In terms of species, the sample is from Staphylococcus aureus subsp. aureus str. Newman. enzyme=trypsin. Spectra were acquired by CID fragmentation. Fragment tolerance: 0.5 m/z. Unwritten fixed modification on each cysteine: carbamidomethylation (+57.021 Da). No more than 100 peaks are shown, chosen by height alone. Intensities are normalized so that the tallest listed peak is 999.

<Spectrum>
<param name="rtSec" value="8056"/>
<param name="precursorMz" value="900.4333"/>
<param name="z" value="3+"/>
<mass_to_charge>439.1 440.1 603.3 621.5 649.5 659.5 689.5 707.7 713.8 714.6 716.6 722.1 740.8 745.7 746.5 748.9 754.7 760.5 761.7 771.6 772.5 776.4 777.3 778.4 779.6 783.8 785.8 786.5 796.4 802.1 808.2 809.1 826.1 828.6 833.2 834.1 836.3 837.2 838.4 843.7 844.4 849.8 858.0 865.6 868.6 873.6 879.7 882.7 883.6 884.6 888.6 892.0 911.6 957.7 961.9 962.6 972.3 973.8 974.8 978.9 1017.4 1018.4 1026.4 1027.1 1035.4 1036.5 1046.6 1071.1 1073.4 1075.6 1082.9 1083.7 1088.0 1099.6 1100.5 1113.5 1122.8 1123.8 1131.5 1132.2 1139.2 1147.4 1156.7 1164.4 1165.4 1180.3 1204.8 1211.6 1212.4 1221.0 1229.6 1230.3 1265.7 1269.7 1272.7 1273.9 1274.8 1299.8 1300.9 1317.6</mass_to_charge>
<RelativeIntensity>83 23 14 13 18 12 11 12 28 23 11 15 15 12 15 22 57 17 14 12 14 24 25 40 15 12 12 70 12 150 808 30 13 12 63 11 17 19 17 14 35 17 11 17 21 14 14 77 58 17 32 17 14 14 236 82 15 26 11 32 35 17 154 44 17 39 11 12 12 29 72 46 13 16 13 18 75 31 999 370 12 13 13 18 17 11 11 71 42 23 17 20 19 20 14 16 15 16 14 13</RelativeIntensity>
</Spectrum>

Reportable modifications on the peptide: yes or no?
No, nothing to report.

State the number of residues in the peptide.
24 residues.

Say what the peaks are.
1075.6 y10
776.4 y14++
882.7 y16++
1026.4 y19++
1131.5 y21++
808.2 y22+++
439.1 b3
778.4 b6
802.1 y22-H2O+++ or y22-NH3+++
961.9 y18++ or b18-H2O++
440.1 b3 M+1
779.6 b6 M+1

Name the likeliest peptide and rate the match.
YDCPLETGVIAYLEGNGSHTIAYR 99%

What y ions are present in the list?
y10, y14, y16, y19, y21 and y22.

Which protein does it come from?
Uncharacterized hydrolase SAV1398 (SAV1398, Q99U87), residues 42 to 65.

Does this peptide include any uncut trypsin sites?
Missed cleavages: none.

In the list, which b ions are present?
b3 and b6.